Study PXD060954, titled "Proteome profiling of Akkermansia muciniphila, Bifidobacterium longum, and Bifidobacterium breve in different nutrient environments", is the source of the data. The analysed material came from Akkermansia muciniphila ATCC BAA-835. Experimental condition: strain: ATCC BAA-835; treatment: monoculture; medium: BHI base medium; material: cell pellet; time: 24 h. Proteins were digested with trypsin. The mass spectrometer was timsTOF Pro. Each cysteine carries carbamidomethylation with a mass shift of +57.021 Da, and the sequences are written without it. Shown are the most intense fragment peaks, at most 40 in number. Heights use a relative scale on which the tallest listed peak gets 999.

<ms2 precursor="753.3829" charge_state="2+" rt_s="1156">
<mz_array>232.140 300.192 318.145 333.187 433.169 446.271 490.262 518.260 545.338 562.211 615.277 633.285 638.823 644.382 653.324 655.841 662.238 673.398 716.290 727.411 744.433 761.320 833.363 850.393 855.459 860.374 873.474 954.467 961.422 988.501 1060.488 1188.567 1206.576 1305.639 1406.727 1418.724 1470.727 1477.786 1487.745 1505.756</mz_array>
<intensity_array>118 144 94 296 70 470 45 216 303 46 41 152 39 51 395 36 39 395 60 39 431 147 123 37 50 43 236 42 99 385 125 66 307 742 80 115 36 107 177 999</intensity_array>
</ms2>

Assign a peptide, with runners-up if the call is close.
SLVW[Dioxidation]DEAQVLTGR
Probability correct: 90%

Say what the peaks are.
232.140: y2 | 333.187: y3 | 446.271: y4 | 545.338: y5 | 673.398: y6 | 744.433: y7 | 873.474: y8 | 988.501: y9 | 1206.576: y10 | 1305.639: y11 | 653.324: y11^2+ | 1418.724: y12 | 300.192: b3 | 518.260: b4 | 633.285: b5 | 833.363: b7 | 961.422: b8 | 1060.488: b9 | 727.411: y7-17 | 855.459: y8-18 | 1188.567: y10-18 | 615.277: b5-18 | 490.262: a4 | 1505.756: precursor | 318.145: int. VW[Dioxidation] | 433.169: int. VW[Dioxidation]D | 562.211: int. VW[Dioxidation]DE

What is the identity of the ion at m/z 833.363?
Identity of m/z 833.363: b7 - the first 7 residues (SLVWDEA), charge 1+.